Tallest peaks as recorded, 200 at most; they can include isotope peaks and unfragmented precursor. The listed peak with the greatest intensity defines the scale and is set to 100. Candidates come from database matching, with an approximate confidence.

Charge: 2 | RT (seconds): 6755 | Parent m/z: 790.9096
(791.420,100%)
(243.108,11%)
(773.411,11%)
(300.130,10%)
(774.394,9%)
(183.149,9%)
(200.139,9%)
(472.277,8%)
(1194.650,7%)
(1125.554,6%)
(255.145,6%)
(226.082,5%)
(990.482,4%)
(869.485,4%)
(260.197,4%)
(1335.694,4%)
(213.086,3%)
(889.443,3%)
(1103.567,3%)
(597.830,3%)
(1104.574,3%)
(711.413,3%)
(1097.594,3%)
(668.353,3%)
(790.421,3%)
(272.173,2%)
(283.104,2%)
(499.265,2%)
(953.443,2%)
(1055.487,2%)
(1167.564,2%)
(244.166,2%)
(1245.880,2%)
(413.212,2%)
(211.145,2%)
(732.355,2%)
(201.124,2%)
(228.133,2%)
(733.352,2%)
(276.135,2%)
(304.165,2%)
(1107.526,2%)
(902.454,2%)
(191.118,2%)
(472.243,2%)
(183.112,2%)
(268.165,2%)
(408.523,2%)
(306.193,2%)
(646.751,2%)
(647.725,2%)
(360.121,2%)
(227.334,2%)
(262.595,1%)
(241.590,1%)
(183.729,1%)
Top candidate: [Gln->pyro-Glu]-QGAFPDLSAPRPVDK (strong)
Modifications: cyclisation to pyroglutamate on the N-terminus
Elemental formula: C71H109N19O22
Monoisotopic mass: 1579.7995 Da
Error: +3.3 ppm
Cleavages seen: 4 of 14
Protein's organism: Chlorobaculum tepidum
Observed mass: 1579.805 Da
What each peak is: 711.413 = y6; 869.485 = y8; 1097.594 = y10; 1194.650 = y11; 597.830 = y11²⁺
Looks chimeric with: NQGIITGNYM[Oxidation]PDLK [z=2] - 243.108 = b2; 260.197 = y2; 300.130 = b3; 413.212 = b4; 472.277 = y4; 953.443 = y8

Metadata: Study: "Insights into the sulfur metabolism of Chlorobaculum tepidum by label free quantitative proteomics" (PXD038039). This sample is of Chlorobaculum tepidum TLS origin. Proteins were digested with trypsin. Note that fragmentation was by HCD.